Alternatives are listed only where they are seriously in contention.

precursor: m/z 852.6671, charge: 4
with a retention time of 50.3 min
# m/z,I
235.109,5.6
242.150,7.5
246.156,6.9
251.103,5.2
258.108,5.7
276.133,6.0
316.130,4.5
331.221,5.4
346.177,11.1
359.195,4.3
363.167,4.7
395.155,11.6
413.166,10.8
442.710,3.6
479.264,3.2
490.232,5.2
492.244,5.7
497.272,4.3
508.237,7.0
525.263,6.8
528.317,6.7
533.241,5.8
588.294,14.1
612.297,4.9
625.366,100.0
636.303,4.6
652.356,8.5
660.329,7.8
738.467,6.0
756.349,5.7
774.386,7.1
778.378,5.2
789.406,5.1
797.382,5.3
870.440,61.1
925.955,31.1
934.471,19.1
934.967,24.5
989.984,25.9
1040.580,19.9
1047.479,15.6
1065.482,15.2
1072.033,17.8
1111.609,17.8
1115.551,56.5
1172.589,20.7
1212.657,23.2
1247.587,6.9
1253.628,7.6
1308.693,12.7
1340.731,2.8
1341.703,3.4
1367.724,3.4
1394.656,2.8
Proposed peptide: QEATLSGSQYISFQQGPSMALHSGLHHRPDK - highly likely, 90%
Modifications: none; Calculated mass: 3406.6477 Da; Precursor error: -2.5 ppm; Intensity explained: 52%; Bond coverage: 11 of 30; Taxon: Mus musculus; Precursor neutral mass: 3406.639 Da; Stretches of unproven order: Q1-E2, A3-Q9, F13-Q14, G16-M19, A20-L25, H27-R28, P29-K31
Marked peaks: 870.440 is y16++; 1115.551 is y20++; 925.955 is y17-NH3++; 989.984 is y18-NH3++; 934.967 is y17++ isotope; 934.471 is y17++; 1072.033 is y19++; 1047.479 is b10-H2O; 1065.482 is b10; 413.166 is b4-NH3; 652.356 is y5; 1253.628 is y22++; 1247.587 is b12-H2O; 525.263 is b5-H2O; 276.133 is FQ internal; 258.108 is b2; 492.244 is SQYI internal; 756.349 is b8-H2O; 235.109 is SF internal; 789.406 is y6; 612.297 is b6-H2O; 363.167 is SFQ internal; 316.130 is PSM internal; 359.195 is y3; 1367.724 is y12; 1394.656 is b13-H2O

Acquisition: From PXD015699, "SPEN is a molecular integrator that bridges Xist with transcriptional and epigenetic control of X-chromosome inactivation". Species: Mus musculus. For digestion, trypsin was used. Which instrument and fragmentation? Q Exactive HF-X and HCD.